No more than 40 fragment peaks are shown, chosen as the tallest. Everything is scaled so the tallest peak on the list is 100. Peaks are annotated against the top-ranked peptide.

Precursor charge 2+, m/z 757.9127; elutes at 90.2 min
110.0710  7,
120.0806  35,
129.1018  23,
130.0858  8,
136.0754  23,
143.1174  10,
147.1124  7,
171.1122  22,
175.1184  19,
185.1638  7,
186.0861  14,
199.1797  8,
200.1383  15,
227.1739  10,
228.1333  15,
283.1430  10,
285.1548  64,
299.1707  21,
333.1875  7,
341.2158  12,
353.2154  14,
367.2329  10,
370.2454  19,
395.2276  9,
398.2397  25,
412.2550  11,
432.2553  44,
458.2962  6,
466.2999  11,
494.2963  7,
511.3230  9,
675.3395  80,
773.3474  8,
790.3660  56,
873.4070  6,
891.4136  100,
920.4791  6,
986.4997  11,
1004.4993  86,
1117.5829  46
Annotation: y9 891.4136, y10 1004.4993, y7 675.3395, b3 285.1548, y8 790.3660, y11 1117.5829, y4 432.2553, b4 398.2397, b2 171.1122, internal-ANL 299.1707, a4 370.2454, y1 175.1184, internal-NL-CO 200.1383, internal-NL 228.1333, internal-AN 186.0861, internal-NLL 341.2158, internal-ANLL 412.2550, internal-LL 227.1739, a2 143.1174, b5 511.3230, internal-LL-CO 199.1797, y8-NH3 773.3474, b5-NH3 494.2963, y3 333.1875, y9-H2O 873.4070
Candidates: {"VANLLLTN[+0.9840]GADVSAR": 0.99}
Mods: deamidation on N8
Molecular formula: C64H111N19O23
Backbone bonds with an ion: 10 of 14
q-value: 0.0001
Protein match: TRPA1 (MEDL_34026, A0A8S3SII9)
Location: 629-643
Species: Mytilus edulis
Measured neutral mass: 1513.811 Da
Residues the ladder does not order: V1-A2, G9-D11, S13-A14

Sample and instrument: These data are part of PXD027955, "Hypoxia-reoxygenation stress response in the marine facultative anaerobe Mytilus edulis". Origin (species): Mytilus edulis. Proteins were subjected to digestion with trypsin. Spectra from Q Exactive.